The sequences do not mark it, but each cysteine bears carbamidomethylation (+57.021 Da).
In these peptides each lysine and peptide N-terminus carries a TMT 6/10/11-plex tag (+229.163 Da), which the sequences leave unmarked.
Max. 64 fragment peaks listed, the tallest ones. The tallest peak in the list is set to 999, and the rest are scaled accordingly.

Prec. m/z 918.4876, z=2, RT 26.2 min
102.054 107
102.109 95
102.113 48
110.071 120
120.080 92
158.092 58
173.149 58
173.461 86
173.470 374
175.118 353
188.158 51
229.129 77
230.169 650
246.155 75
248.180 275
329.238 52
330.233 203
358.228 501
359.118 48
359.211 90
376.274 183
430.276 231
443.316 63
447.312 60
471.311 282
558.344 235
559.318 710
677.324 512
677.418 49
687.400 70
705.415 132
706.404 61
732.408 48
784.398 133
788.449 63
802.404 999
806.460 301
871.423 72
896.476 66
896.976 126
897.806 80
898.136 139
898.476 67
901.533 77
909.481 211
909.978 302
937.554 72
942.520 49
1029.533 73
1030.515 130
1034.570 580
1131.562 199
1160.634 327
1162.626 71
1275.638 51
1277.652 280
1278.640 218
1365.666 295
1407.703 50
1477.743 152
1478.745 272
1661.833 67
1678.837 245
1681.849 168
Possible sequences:
- QLSFTLN[+0.9840]QDEAIAR, 99%
Modified residues: deamidation on N7 | Formula: C77[13C]4H131N20[15N]O27 | Calculated monoisotopic mass: 1834.9628 Da | Explained intensity: 69% | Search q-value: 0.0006 | Protein: Uncharacterized protein (CTHT_0029880, G0S8H3) | Location: 359-372 | Precursor neutral mass: 1834.961 Da
Matched peaks: 102.054 -> imm(E); 120.080 -> imm(F); 158.092 -> y1-17; 175.118 -> y1; 229.129 -> y2-17; 230.169 -> cleaved tag; 246.155 -> y2; 330.233 -> a1; 358.228 -> b1; 359.118 -> internal N[+0.9840]QD; 430.276 -> y4; 443.316 -> a2; 471.311 -> b2; 558.344 -> b3; 559.318 -> y5; 677.418 -> a4; 687.400 -> b4-18; 705.415 -> b4; 784.398 -> y7-18; 788.449 -> b5-18; 802.404 -> y7; 806.460 -> b5; 901.533 -> b6-18; 909.481 -> parent-18^2; 909.978 -> parent-17^2; 1030.515 -> y9; 1034.570 -> b7; 1131.562 -> y10; 1162.626 -> b8; 1277.652 -> b9; 1278.640 -> y11; 1365.666 -> y12; 1477.743 -> b11; 1478.745 -> y13

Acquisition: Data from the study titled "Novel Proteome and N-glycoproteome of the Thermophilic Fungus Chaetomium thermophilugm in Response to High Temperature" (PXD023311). Sample source (organism): Thermochaetoides thermophila. Conditions of this sample: strain: CGMCC 3.17990; material: mycelium; medium: CCM medium; time: 3 days growth; temperature: 30, 50 and 55 °C mixed in one TMT set; fraction: 12. Proteins were subjected to digestion with trypsin. Fragmentation by HCD; spectra measured on Q Exactive Plus.